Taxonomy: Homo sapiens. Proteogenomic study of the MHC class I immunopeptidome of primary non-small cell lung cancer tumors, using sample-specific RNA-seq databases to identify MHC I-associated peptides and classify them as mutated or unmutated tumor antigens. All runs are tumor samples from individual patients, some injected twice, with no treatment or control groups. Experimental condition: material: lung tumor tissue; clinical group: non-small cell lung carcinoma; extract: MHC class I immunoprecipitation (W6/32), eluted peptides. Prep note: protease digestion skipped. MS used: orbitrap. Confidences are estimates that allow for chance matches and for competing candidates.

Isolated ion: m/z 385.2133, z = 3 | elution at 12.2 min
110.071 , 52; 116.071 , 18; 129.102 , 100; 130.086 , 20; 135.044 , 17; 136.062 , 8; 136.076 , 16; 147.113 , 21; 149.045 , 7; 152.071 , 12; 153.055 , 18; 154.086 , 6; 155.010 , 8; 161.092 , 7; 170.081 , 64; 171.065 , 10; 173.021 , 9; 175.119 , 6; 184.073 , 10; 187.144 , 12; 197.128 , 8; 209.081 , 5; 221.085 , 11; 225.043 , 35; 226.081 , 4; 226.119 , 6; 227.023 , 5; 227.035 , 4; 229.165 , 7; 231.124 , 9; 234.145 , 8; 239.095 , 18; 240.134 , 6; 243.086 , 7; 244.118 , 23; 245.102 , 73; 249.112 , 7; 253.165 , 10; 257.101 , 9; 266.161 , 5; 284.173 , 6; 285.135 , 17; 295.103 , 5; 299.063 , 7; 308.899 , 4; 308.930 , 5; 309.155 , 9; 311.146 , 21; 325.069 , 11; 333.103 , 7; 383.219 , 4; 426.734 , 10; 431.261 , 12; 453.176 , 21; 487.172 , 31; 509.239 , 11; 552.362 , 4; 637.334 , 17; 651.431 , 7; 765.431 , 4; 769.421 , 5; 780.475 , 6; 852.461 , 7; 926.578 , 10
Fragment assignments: 147.11: y1; 234.15: y2; 509.24: y5; 637.33: y6; 765.43: y7; 383.22: y7++; 852.46: y8; 426.73: y8++; 129.10: y1-H2O; 130.09: y1-NH3; 161.09: a2
Best candidate: STISKKSGMSK
Chance of being right: 0.90
Modifications: none
Theoretical neutral mass: 1152.6173 Da
Precursor mass error: +0.7 ppm
Matched intensity: 23%
Bond coverage: 6 of 10
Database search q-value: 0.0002
From protein: Phosphatidylinositol 4-kinase alpha (PI4KA, P42356)
Residues: 1463-1473